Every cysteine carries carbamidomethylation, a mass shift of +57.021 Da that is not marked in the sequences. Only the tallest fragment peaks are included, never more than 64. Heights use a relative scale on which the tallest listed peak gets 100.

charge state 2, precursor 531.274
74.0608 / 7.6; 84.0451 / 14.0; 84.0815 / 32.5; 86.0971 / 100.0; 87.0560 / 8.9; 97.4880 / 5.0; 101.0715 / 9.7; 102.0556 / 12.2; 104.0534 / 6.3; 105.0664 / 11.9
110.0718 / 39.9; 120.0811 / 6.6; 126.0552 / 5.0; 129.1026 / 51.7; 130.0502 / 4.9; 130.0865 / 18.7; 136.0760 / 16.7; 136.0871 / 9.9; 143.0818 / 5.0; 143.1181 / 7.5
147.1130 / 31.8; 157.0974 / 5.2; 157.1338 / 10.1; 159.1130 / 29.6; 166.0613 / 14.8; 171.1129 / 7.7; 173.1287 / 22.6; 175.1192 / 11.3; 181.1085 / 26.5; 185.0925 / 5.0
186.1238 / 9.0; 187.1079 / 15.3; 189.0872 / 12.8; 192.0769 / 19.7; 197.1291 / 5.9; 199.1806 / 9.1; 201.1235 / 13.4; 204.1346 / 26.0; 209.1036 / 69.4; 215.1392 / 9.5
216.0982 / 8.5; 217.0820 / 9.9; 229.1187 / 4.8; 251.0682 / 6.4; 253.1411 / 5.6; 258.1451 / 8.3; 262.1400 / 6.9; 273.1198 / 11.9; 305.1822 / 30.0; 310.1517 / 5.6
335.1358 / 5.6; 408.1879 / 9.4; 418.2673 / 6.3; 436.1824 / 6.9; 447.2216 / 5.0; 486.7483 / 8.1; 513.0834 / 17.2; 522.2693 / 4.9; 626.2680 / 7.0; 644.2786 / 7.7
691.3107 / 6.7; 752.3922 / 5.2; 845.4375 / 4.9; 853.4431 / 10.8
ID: AHTGNYITGK, 99%
Chemical formula: C46H72N14O15; Calculated monoisotopic mass: 1060.5302 Da; Explained intensity: 62%
Annotation:
74.0608 / 7.6 imm(T); 84.0451 / 14.0 unknown; 84.0815 / 32.5 imm(K-NH3); 86.0971 / 100.0 imm(L/I); 87.0560 / 8.9 imm(N); 97.4880 / 5.0 unknown; 101.0715 / 9.7 unknown; 102.0556 / 12.2 unknown; 104.0534 / 6.3 unknown; 105.0664 / 11.9 unknown
110.0718 / 39.9 imm(H); 120.0811 / 6.6 unknown; 126.0552 / 5.0 unknown; 129.1026 / 51.7 y1-H2O; 130.0502 / 4.9 unknown; 130.0865 / 18.7 y1-NH3; 136.0760 / 16.7 imm(Y); 136.0871 / 9.9 unknown; 143.0818 / 5.0 unknown; 143.1181 / 7.5 unknown
147.1130 / 31.8 y1; 157.0974 / 5.2 unknown; 157.1338 / 10.1 unknown; 159.1130 / 29.6 unknown; 166.0613 / 14.8 unknown; 171.1129 / 7.7 unknown; 173.1287 / 22.6 unknown; 175.1192 / 11.3 unknown; 181.1085 / 26.5 a2; 185.0925 / 5.0 unknown
186.1238 / 9.0 y2-H2O; 187.1079 / 15.3 y2-NH3; 189.0872 / 12.8 unknown; 192.0769 / 19.7 unknown; 197.1291 / 5.9 int(IT-H2O); 199.1806 / 9.1 unknown; 201.1235 / 13.4 unknown; 204.1346 / 26.0 y2; 209.1036 / 69.4 b2; 215.1392 / 9.5 int(IT)
216.0982 / 8.5 unknown; 217.0820 / 9.9 unknown; 229.1187 / 4.8 unknown; 251.0682 / 6.4 unknown; 253.1411 / 5.6 unknown; 258.1451 / 8.3 unknown; 262.1400 / 6.9 unknown; 273.1198 / 11.9 int(TGN); 305.1822 / 30.0 y3; 310.1517 / 5.6 b3
335.1358 / 5.6 int(GNY); 408.1879 / 9.4 unknown; 418.2673 / 6.3 y4; 436.1824 / 6.9 int(TGNY); 447.2216 / 5.0 unknown; 486.7483 / 8.1 y9-H2O^2+; 513.0834 / 17.2 unknown; 522.2693 / 4.9 p-H2O^2+; 626.2680 / 7.0 b6-H2O; 644.2786 / 7.7 b6
691.3107 / 6.7 unknown; 752.3922 / 5.2 y7; 845.4375 / 4.9 unknown; 853.4431 / 10.8 y8

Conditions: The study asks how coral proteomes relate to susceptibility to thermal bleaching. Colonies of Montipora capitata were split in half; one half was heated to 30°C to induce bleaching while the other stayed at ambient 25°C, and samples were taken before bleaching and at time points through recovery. Recorded for this sample: organism: Montipora capitata; material: coral tissue and skeletal matrix. The peptides result from digestion with trypsin. The fragmentation method was HCD, and the measurements were made on Q Exactive.